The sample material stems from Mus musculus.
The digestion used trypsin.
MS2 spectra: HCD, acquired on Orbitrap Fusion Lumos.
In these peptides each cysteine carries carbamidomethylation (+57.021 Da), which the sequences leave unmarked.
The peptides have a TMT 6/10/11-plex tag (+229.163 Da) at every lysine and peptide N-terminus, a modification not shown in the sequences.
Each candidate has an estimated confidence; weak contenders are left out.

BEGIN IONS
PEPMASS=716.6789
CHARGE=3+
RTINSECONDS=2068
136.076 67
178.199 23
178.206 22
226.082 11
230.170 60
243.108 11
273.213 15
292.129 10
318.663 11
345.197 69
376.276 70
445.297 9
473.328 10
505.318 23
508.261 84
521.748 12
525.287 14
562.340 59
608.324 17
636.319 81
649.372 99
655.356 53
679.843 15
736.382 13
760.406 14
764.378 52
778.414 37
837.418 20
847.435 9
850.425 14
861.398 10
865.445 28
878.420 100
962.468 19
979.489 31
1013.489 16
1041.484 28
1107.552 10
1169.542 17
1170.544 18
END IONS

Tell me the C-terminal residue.
Lysine, i.e. K.

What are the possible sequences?
N[Deamidated]YQQNYQNSESGEK
Match confidence: firm, 99%
Alternatives: none close

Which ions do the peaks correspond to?
136.08: immonium Y, 230.17: intact tag, 243.11: internal QN, 292.13: internal YQ, 345.20: b1, 376.28: y1, 505.32: y2, 508.26: b2, 562.34: y3, 608.32: a3, 636.32: b3, 649.37: y4, 736.38: a4, 760.41: y5-H2O, 764.38: b4, 778.41: y5, 847.44: y6-H2O, 850.43: a5, 861.40: b5-NH3, 865.45: y6, 878.42: b5, 962.47: y7-NH3, 979.49: y7, 1013.49: a6, 1041.48: b6, 1107.55: y8, 1169.54: b7, 1170.54: b7 isotope

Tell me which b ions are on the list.
b1, b2, b3, b4, b5, b6 and b7.

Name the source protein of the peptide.
Y-box-binding protein 1 (Ybx1, P62960), residues 155 to 168.

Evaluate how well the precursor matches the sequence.
By calculation the m/z is 716.6797, which means an error of -1.1 ppm.

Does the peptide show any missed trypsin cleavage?
No, none.